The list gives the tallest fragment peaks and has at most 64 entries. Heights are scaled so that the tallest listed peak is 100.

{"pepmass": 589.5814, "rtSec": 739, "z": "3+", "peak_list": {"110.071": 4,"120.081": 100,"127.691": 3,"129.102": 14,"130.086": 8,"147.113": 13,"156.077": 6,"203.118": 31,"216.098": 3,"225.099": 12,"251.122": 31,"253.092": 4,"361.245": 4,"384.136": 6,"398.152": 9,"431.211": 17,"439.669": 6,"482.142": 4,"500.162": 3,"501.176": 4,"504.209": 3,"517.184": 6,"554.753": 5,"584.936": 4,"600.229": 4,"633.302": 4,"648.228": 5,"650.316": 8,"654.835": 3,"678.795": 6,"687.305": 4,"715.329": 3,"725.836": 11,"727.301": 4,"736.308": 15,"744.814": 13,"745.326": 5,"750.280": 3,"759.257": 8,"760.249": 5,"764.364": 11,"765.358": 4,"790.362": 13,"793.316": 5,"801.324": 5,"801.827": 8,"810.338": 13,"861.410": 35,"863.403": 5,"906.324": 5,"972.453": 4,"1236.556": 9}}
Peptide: FMN(+0.98)HSC(+57.02)QPNC(+57.02)ETLK (firm, 98%)
Modifications: deamidation on N3, carbamidomethylation on C6 and carbamidomethylation on C10 | Molecular formula: C72H111N21O25S3 | Calculated mass: 1765.7222 Da | Error: +0.1 ppm | Explained intensity: 71% | Backbone bonds with an ion: 9 of 13 | Species: Homo sapiens | Order not shown by the fragments: S5-Q7, C10-E11, T12-L13
What each peak is: immonium F 120.081; y7 861.410; a2 251.122; y7^2+ 431.211; y12-NH3^2+ 736.308; y1-H2O 129.102; y13^2+ 810.338; y1 147.113; y12^2+ 744.814; int(HS) 225.099; y6 764.364; y10 1236.556; y13-NH3^2+ 801.827; y5 650.316; y1-NH3 130.086; y11-NH3^2+ 678.795; int(MN(+0.98)H) 384.136; b7 906.324; b6-H2O 760.249; y13-H2O^2+ 801.324; y3 361.245; y11^2+ 687.305; immonium H 110.071; y5-NH3 633.302; b5-H2O 600.229; int(N(+0.98)H) 253.092; int(PNC(+57.02)E) 501.176; y8-NH3 972.453; int(C(+57.02)ETL) 504.209

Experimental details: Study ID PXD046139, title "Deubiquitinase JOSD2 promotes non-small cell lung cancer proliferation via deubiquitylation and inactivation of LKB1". Species: Homo sapiens. Conditions of this sample: material: cell lysate affinity pull-down. Peptides were generated by digestion with trypsin. Spectra from Q Exactive Plus, fragmentation method HCD.